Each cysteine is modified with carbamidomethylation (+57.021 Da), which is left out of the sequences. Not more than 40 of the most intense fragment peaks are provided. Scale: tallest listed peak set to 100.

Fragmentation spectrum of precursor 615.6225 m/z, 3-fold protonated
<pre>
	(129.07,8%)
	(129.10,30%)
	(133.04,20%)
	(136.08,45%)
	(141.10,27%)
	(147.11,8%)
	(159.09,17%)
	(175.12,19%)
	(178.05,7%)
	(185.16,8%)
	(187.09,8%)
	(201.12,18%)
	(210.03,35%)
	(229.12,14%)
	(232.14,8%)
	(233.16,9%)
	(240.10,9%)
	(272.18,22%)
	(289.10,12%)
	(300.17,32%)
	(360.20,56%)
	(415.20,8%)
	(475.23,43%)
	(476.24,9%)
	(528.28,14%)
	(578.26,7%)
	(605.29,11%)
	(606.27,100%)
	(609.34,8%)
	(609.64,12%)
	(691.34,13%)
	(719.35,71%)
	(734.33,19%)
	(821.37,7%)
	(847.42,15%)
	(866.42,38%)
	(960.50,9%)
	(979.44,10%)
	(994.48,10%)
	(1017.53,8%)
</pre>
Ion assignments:
175.12  y1+ +R
232.14  y2+ +G
360.20  y3+ +Q
475.23  y4+ +D
606.27  y5+ +M
719.35  y6+ +L
866.42  y7+ +F
994.48  y8+ +Q
300.17  b2+ +LW
528.28  b4+ +LD
691.34  b5+ +Y
979.44  b7+ +CQ
272.18  a2+
201.12  int LD-CO
229.12  int LD
289.10  int CQ
415.20  int WLD
578.26  int WLDY
133.04  immonium C(cam)
136.08  immonium Y
159.09  immonium W
476.24  y4+ 13C
Possible sequences:
  LWLDYCQFLMDQGR, probability 99%
PTMs: only the fixed ones
Elemental formula: C83H121N21O23S2
Explained intensity: 71%
Backbone bonds with an ion: 11 of 13
Protein: Pre-mRNA-splicing factor SYF1 (Xab2, Q9DCD2)
Precursor neutral mass: 1843.846 Da
Order not fixed by the main ion series: L1-W2, L3-D4

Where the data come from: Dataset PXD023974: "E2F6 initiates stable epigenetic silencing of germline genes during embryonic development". Species of origin: Mus musculus. The sample: strain: E14TG2a embryonic stem cells; material: nuclear extract; genotype: control (no tagged E2F6); treatment: anti-HA immunoprecipitation. The peptides were measured on Q Exactive Plus.